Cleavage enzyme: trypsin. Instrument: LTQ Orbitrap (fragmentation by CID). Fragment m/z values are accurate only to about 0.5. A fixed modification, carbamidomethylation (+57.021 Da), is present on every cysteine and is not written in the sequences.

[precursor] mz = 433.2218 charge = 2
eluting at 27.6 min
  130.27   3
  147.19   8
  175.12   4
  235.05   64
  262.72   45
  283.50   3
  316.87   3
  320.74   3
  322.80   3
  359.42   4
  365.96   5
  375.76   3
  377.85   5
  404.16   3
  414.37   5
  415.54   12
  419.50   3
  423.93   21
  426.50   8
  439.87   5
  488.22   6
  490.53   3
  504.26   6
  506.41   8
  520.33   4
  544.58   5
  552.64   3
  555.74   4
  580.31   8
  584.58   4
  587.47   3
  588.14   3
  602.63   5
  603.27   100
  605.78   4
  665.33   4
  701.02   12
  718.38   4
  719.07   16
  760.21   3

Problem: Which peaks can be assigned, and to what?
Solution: 147.19: y1+, 235.05: a2+, 262.72: b2+, 377.85: b3+, 423.93: parent-H2O++, 488.22: y4+, 588.14: b5-H2O+, 603.27: y5+, 701.02: b6-H2O+, 719.07: b6+

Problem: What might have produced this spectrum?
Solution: DFDEVLK
ID confidence: 0.99
Runners-up: n/a

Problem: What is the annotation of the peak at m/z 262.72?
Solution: It is b2+ at m/z 262.72: the first 2 residues (DF), charge 1+.

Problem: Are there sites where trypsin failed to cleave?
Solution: No site was missed.